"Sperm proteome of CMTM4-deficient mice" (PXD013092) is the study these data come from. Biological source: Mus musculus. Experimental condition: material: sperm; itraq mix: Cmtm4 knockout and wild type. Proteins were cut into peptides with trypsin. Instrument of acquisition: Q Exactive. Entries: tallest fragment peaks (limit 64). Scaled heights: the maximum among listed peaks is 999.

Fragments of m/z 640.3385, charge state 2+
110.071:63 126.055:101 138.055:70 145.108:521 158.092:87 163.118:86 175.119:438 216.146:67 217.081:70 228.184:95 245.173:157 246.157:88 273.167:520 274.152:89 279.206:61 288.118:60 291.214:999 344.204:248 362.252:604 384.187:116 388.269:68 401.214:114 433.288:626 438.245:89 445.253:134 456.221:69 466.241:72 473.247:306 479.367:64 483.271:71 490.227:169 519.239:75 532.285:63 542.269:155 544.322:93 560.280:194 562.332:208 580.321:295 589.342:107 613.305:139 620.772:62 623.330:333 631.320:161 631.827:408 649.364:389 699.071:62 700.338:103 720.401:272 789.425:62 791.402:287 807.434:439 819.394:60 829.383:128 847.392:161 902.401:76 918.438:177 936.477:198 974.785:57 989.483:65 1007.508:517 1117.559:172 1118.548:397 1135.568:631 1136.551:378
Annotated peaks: 291.214 = y1 +K[iTRAQ4plex]; 362.252 = y2 +A; 433.288 = y3 +A; 562.332 = y4 +E; 649.364 = y5 +S; 720.401 = y6 +A; 807.434 = y7 +S; 936.477 = y8 +E; 1007.508 = y9 +A; 273.167 = b1 +[iTRAQ4plex]-Q; 344.204 = b2 +A; 473.247 = b3 +E; 560.280 = b4 +S; 631.320 = b5 +A; 847.392 = b7 +SE; 918.438 = b8 +A; 544.322 = y4-H2O; 789.425 = y7-H2O; 456.221 = b3-NH3; 542.269 = b4-H2O; 613.305 = b5-H2O; 700.338 = b6-H2O; 829.383 = b7-H2O; 245.173 = a1; 445.253 = a3; 532.285 = a4; 819.394 = a7; 631.827 = p-NH3++; 217.081 = int ES; 288.118 = int AES; 145.108 = cleaved tag
Candidate: [iTRAQ4plex]-QAESASEAAK[iTRAQ4plex]
Probability: 99%
Not ruled out: none
PTMs: an iTRAQ 4-plex tag on the N-terminus and an iTRAQ 4-plex tag on K10; Calculated mass: 1278.6659 Da; Mass error: -2.7 ppm; Explained intensity: 62%; Bond coverage: 9 of 9; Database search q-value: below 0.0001; Source protein: B-cell receptor-associated protein 31 (Bcap31, Q61335); Position in protein: 139-148; Measured neutral mass: 1278.662 Da